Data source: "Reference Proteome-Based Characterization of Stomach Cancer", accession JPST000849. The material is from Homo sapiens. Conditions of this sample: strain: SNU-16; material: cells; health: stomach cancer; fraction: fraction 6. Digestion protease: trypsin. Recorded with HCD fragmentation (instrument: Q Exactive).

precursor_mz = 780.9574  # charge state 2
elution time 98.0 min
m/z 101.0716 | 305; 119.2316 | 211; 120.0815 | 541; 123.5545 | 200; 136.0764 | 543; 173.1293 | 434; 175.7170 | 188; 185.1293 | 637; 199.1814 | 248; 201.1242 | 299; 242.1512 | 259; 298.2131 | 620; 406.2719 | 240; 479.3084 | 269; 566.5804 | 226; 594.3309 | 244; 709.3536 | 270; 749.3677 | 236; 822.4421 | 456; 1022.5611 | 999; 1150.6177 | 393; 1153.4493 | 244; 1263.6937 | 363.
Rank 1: IALLQSLLDDANLR(+6.02) (99%)
Modified residues: a heavy SILAC label on R14
Backbone bonds with an ion: 8 of 13
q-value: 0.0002
From protein: Protein Hook homolog 3 (HOOK3, Q86VS8)
Protein's organism: Homo sapiens
Peak annotations:
* 101.0716 = imm Q
* 173.1293 = SL-28 internal
* 185.1293 = b2
* 201.1242 = SL internal
* 242.1512 = LQ internal
* 298.2131 = b3
* 479.3084 = y4
* 594.3309 = y5
* 709.3536 = y6
* 822.4421 = y7
* 1022.5611 = y9
* 1150.6177 = y10
* 1263.6937 = y11